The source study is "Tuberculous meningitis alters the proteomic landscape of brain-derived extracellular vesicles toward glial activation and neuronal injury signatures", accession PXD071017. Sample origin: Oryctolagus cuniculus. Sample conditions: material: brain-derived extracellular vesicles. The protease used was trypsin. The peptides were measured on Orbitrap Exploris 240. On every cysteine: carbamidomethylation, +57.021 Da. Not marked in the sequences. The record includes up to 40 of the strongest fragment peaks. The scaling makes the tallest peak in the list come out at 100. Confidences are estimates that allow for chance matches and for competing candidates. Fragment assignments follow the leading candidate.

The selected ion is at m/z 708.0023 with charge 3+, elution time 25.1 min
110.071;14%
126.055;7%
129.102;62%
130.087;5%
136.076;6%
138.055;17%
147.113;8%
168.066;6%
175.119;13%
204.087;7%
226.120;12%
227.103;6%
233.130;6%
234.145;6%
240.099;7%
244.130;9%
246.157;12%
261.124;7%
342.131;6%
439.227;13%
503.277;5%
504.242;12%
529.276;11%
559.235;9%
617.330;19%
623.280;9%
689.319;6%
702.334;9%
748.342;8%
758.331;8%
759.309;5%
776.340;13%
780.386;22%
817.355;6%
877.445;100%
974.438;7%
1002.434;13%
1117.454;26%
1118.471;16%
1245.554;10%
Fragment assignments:
ion	m/z
y1	175.119
y2	246.157
y4	504.242
y5	617.330
y6	780.386
y7	877.445
y7++	439.227
y8++	503.277
b4	529.276
b6	776.340
b8	1002.434
b9	1117.454
b9++	559.235
b10	1245.554
b10++	623.280
b16++	974.438
b6-H2O	758.331
b6-NH3	759.309
a6	748.342
parent-NH3+++	702.334
int PE	227.103
int PY-CO	233.130
int DK	244.130
int PY	261.124
int PED	342.131
imm Y	136.076
Best match: KREDCSPEDKPYIEEAR (0.99)
Mods: only the fixed ones | Precursor error: +2.5 ppm | Source protein: Carboxymethylenebutenolidase homolog (CMBL, G1SQA1) | Position in protein: 218-234 | Organism: Oryctolagus cuniculus | Measured neutral mass: 2120.985 Da